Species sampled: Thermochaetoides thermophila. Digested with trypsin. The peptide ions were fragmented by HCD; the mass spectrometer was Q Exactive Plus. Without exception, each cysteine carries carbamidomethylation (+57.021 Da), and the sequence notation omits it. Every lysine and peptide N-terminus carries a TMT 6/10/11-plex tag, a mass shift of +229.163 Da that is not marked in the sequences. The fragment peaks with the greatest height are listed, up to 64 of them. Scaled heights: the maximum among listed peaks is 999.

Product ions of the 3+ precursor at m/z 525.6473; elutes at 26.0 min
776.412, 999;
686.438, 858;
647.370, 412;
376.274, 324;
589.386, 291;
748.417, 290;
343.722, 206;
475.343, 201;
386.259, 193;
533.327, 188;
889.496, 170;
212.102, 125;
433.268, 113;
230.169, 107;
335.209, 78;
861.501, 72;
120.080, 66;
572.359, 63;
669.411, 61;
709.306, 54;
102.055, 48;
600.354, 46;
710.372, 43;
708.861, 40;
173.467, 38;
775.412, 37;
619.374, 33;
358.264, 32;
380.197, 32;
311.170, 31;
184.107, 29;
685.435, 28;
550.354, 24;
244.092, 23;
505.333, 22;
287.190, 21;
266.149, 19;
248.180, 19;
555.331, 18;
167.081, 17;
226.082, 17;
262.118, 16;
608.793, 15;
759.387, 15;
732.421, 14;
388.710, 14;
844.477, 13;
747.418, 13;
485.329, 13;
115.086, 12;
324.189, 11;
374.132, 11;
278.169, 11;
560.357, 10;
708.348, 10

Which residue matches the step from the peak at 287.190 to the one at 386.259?
The observed gap, 99.069, agrees with the residue mass of valine (V), 99.068.

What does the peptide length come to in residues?
10 residues.

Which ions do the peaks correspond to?
ion	m/z
y1 +K	376.274
y2 +V	475.343
y3 +N	589.386
y4 +P	686.438
y4²⁺	343.722
b1 +G	287.190
b2 +V	386.259
b3 +F	533.327
b4 +N	647.370
b5 +E	776.412
b6 +L	889.496
y3-NH3	572.359
y4-NH3	669.411
y4-NH3²⁺	335.209
b5-NH3	759.387
a2	358.264
a3	505.333
a4	619.374
a5	748.417
a6	861.501
internal PN-CO	184.107
internal PN	212.102
internal NE-H2O	226.082
internal NE	244.092
internal FN	262.118
internal PNV	311.170
immonium E	102.055
immonium F	120.080
tag ion	230.169

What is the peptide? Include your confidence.
GVFNELPNVK
Reliability: very strong, 99%

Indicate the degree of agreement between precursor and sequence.
The calculated m/z equals 525.6484; accordingly, the error equals -2.1 ppm.

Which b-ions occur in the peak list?
b1, b2, b3, b4, b5 and b6.